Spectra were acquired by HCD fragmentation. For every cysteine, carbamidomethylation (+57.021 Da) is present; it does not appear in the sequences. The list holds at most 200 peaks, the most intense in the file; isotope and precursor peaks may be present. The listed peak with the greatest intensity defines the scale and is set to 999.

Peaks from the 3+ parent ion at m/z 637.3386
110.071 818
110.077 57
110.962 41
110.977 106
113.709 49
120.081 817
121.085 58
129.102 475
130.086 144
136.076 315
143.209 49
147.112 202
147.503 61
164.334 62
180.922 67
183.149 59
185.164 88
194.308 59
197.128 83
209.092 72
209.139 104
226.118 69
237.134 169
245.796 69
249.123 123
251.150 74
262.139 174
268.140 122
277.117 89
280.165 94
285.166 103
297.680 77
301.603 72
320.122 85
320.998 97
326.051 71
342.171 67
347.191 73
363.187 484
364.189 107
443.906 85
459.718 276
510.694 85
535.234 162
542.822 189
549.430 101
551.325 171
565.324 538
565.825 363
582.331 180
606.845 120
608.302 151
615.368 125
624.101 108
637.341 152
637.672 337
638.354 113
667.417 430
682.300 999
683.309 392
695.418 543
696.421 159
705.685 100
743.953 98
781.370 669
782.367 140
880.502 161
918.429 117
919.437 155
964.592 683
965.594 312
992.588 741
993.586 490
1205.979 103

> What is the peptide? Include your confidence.
1) QRPLSLPSLHVFGDTDK, 0.99

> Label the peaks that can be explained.
* 147.112 = y1
* 262.139 = y2
* 363.187 = y3
* 535.234 = y5
* 682.300 = y6
* 781.370 = y7
* 918.429 = y8
* 459.718 = y8(2+)
* 608.302 = y11(2+)
* 285.166 = b2
* 582.331 = b5
* 695.418 = b6
* 992.588 = b9
* 565.324 = b10(2+)
* 129.102 = y1-H2O
* 130.086 = y1-NH3
* 268.140 = b2-NH3
* 964.592 = a9
* 637.341 = precursor(3+)
* 209.139 = int. HV-CO
* 237.134 = int. HV
* 251.150 = int. LH
* 320.122 = int. FGD
* 110.071 = Imm-H
* 120.081 = Imm-F
* 121.085 = Imm-F+i
* 364.189 = y3+i
* 565.825 = b10(2+)+i
* 637.672 = precursor(3+)+i
* 683.309 = y6+i
* 696.421 = b6+i
* 782.367 = y7+i
* 965.594 = a9+i
* 993.586 = b9+i